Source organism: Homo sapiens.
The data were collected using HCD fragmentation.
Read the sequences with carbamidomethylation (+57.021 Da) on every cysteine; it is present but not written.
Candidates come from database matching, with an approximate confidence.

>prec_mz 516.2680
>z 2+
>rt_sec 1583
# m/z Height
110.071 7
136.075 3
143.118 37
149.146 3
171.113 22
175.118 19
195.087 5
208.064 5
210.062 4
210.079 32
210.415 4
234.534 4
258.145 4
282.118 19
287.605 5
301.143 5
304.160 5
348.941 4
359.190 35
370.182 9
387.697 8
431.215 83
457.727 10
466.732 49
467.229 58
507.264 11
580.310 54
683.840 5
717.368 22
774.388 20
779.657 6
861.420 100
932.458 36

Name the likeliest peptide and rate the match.
VASGHLYER (confidence 0.99)

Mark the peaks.
immonium H at 110.071; immonium Y at 136.075; a2 at 143.118; b2 at 171.113; y1 at 175.118; internal GH at 195.087; b3 at 258.145; internal SGH at 282.118; y2 at 304.160; y5^2 at 359.190; y6^2 at 387.697; y7^2 at 431.215; y8-H2O^2 at 457.727; y8^2 at 466.732; y3 at 467.229; parent-H2O^2 at 507.264; y4 at 580.310; y5 at 717.368; y6 at 774.388; y7 at 861.420; y8 at 932.458

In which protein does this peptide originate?
UDP-glucose:glycoprotein glucosyltransferase 1 (UGGT1, Q9NYU2), residues 1261 to 1269 (other genes whose proteins hold it: 1).

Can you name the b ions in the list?
b2 and b3.

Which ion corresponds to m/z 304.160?
The annotation at m/z 304.160 is y2, which stands for the last 2 residues (ER), charge 1+.